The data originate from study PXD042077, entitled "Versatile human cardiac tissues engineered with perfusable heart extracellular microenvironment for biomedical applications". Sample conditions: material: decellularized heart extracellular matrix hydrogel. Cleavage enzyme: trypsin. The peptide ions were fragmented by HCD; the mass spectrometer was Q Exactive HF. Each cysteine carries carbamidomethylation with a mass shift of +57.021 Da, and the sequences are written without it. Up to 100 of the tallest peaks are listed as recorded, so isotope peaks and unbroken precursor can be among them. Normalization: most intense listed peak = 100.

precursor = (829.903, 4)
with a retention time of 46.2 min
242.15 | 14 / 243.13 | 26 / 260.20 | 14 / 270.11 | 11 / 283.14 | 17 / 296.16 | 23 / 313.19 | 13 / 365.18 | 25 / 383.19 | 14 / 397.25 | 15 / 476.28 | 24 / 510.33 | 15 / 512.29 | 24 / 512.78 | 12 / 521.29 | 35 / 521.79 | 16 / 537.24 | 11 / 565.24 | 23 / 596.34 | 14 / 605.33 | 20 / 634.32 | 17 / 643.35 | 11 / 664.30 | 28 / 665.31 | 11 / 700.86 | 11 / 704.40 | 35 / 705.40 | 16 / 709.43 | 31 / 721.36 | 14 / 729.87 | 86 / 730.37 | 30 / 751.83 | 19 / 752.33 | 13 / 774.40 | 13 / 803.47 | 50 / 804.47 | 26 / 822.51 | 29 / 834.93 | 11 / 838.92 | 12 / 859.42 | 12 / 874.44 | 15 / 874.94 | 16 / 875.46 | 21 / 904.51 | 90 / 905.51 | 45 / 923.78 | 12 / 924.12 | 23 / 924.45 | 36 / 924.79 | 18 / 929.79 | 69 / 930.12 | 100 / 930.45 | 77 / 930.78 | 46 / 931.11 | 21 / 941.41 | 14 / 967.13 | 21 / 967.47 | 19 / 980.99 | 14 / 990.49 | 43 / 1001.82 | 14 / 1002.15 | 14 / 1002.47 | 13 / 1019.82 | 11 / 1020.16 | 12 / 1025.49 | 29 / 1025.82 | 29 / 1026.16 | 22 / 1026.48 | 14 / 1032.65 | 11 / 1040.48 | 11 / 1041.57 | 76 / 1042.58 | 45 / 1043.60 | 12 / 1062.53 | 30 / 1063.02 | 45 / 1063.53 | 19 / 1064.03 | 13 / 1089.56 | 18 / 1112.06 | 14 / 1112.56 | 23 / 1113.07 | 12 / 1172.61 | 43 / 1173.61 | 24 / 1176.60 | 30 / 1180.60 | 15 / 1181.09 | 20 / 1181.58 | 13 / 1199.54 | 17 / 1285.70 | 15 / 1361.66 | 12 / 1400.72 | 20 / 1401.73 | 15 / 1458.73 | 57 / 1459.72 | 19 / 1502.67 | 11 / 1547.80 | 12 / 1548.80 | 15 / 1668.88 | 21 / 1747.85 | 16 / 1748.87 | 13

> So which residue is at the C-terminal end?
That is arginine (R).

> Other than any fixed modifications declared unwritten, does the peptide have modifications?
Nope.

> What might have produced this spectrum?
EIASEPDNTHVYNVAEFDLMHTVVESLTR
Reliability: 0.99

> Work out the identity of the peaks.
476.28 [y_4+], 605.33 [y_5+], 704.40 [y_6+], 803.47 [y_7+], 904.51 [y_8+], 1041.57 [y_9+], 521.29 [y_9++], 1172.61 [y_10+], 1285.70 [y_11+], 643.35 [y_11++], 1400.72 [y_12+], 700.86 [y_12++], 1547.80 [y_13+], 774.40 [y_13++], 838.92 [y_14++], 1747.85 [y_15+], 874.44 [y_15++], 980.99 [y_17++], 1062.53 [y_18++], 1112.06 [y_19++], 1180.60 [y_20++], 929.79 [y_24+++], 1001.82 [y_26+++], 1025.49 [y_27+++], 243.13 [b_2+], 512.29 [y_9-H2O++], 296.16 [b_3-H2O+], 383.19 [b_4-H2O+], 565.24 [int PDNTH], 664.30 [int PDNTHV], 521.79 [y_9++ isotope], 665.31 [int PDNTHV isotope], 705.40 [y_6+ isotope], 804.47 [y_7+ isotope], 874.94 [y_15++ isotope], 905.51 [y_8+ isotope], 930.12 [y_24+++ isotope], 930.45 [y_24+++ 2nd isotope], 930.78 [y_24+++ 3rd isotope], 1002.15 [y_26+++ isotope], 1002.47 [y_26+++ 2nd isotope], 1025.82 [y_27+++ isotope], 1026.16 [y_27+++ 2nd isotope], 1026.48 [y_27+++ 3rd isotope], 1042.58 [y_9+ isotope], 1063.02 [y_18++ isotope], 1063.53 [y_18++ 2nd isotope], 1064.03 [y_18++ 3rd isotope], 1112.56 [y_19++ isotope], 1113.07 [y_19++ 2nd isotope], 1173.61 [y_10+ isotope], 1181.09 [y_20++ isotope], 1401.73 [y_12+ isotope], 1548.80 [y_13+ isotope]
Probable second peptide in the scan: IQAPSVILPLPGQSVDQLCVDLK, 3+, precursor 830.79. Ions: 242.15 [b_2+], 260.20 [y_2+], 313.19 [b_3+], 596.34 [b_6+], 634.32 [y_5+], 709.43 [b_7+], 822.51 [b_8+], 990.49 [y_8+], 1032.65 [b_10+], 1089.56 [y_9+], 1176.60 [y_10+], 1458.73 [y_13+]